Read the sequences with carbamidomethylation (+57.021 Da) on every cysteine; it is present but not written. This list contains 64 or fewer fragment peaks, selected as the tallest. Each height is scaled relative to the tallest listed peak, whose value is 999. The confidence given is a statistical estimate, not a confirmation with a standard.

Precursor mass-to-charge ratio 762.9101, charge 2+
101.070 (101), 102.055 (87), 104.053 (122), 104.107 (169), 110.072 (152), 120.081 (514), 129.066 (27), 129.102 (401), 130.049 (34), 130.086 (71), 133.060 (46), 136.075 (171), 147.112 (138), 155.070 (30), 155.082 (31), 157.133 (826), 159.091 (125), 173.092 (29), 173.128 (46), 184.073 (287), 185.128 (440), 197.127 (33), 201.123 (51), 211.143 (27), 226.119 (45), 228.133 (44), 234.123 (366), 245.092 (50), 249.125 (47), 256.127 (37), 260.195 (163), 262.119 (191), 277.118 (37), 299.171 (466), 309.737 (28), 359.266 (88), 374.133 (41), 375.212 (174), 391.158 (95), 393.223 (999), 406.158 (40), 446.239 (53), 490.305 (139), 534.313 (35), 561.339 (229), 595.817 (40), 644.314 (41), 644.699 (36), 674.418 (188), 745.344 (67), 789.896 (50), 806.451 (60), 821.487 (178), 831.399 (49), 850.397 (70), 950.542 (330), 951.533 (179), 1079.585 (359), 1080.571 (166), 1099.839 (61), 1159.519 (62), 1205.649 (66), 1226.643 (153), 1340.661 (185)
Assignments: 147.112 is y1 +K, 260.195 is y2 +I, 359.266 is y3 +V, 490.305 is y4 +M, 561.339 is y5 +A, 674.418 is y6 +L, 821.487 is y7 +F, 950.542 is y8 +E, 1079.585 is y9 +E, 1226.643 is y10 +F, 185.128 is b2 +AI, 299.171 is b3 +N, 446.239 is b4 +F, 129.102 is y1-H2O, 130.086 is y1-NH3, 157.133 is a2, 228.133 is internal-IN, 234.123 is internal-NF-CO, 249.125 is internal-FE-CO, 262.119 is internal-NF, 277.118 is internal-FE, 391.158 is internal-NFE, 406.158 is internal-FEE, 102.055 is E immonium, 104.053 is M immonium, 120.081 is F immonium
Putative peptide: AINFEEFLAMVIK 99%
Molecular formula: C72H113N15O19S
Monoisotopic mass: 1523.8058 Da
Error: -0.1 ppm
Share of listed intensity explained: 60%
Bonds covered: 11 of 12
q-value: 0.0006

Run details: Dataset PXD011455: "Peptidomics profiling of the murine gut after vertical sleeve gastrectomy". Organism(s): Mus musculus. Sample details: extract: 80% acetonitrile supernatant, HLB solid phase extraction, reduced and alkylated peptides. Undigested sample; no protease applied. Note that the instrument was Q Exactive.